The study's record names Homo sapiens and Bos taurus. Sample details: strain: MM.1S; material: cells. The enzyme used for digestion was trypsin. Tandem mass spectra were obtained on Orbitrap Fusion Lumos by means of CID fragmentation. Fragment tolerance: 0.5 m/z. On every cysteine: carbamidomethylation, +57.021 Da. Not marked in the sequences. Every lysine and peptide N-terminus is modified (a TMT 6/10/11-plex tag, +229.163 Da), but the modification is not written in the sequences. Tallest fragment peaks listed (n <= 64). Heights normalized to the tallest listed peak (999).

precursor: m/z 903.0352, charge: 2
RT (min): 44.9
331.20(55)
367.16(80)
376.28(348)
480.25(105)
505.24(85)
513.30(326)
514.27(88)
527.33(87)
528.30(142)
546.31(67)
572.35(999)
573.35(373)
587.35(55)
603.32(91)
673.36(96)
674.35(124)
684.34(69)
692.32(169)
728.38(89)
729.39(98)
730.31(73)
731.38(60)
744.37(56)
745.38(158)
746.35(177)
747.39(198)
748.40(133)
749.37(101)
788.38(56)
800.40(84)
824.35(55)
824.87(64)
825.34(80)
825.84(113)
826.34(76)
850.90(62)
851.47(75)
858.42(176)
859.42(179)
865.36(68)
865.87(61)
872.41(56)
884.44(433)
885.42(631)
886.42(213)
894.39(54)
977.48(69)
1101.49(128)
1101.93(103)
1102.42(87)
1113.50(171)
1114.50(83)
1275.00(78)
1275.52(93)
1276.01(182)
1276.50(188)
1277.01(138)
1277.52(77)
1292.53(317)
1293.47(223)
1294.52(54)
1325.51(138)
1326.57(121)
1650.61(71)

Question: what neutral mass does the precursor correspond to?
(m/z − 1.00728) × 2 = 1804.056 Da.

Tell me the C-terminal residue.
Lysine (K)

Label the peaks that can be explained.
376.28	y1 +K
513.30	y2 +H
1113.50	y5 +KQD
1325.51	y7 +PD
367.16	b1 +H
480.25	b2 +L
692.32	b4 +PD
1292.53	b7 +KQD
674.35	b4-H2O
1275.52	b7-NH3
514.27	y2 13C
1114.50	y5 13C
1293.47	b7 13C
1326.57	y7 13C

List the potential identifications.
HLPDKQDHK
P(correct): 0.98

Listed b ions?
b1, b2, b4 and b7.

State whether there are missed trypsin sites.
Missed cleavages: 1; C-terminal to K5.

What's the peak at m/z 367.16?
Ion b1 is the peak at m/z 367.16: the first residue (H), charge 1+.